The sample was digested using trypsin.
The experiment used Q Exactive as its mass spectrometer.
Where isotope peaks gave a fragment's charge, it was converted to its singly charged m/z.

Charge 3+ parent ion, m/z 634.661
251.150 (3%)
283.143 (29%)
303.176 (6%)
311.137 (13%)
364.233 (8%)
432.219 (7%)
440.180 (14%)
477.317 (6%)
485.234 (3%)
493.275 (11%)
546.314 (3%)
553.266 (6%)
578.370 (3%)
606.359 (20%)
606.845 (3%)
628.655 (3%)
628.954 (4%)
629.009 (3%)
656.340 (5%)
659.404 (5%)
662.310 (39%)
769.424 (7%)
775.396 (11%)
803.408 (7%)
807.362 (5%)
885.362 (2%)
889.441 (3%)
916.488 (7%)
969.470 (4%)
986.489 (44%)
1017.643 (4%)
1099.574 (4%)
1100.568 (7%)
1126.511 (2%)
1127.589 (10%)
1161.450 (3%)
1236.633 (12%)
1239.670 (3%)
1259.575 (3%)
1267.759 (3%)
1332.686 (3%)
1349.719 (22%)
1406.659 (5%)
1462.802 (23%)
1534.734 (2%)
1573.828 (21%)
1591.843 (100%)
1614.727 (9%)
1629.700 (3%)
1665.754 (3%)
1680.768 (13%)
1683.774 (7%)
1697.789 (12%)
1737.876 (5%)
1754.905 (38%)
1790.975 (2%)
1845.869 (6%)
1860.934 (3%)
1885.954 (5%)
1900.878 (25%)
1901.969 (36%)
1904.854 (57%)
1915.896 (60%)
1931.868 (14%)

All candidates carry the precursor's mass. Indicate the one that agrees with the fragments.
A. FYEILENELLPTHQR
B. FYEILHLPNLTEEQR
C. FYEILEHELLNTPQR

Choose B, FYEILHLPNLTEEQR.

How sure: 99%
Labelled peaks: 251.150 int. LH | 283.143 a2 | 303.176 y2 | 311.137 b2 | 364.233 int. ILH | 432.219 y3 | 440.180 b3 | 477.317 int. ILHL | 485.234 y8-NH3(2+) | 493.275 int. EILH | 553.266 b4 | 628.655 precursor-H2O(3+) | 662.310 y5 | 775.396 y6 | 803.408 b6 | 889.441 y7 | 916.488 b7 | 969.470 y8-NH3 | 986.489 y8 | 1099.574 y9 | 1127.589 b9 | 1236.633 y10 | 1332.686 y11-NH3 | 1349.719 y11 | 1462.802 y12 | 1573.828 y13-H2O | 1591.843 y13 | 1737.876 y14-NH3 | 1754.905 y14 | 1901.969 precursor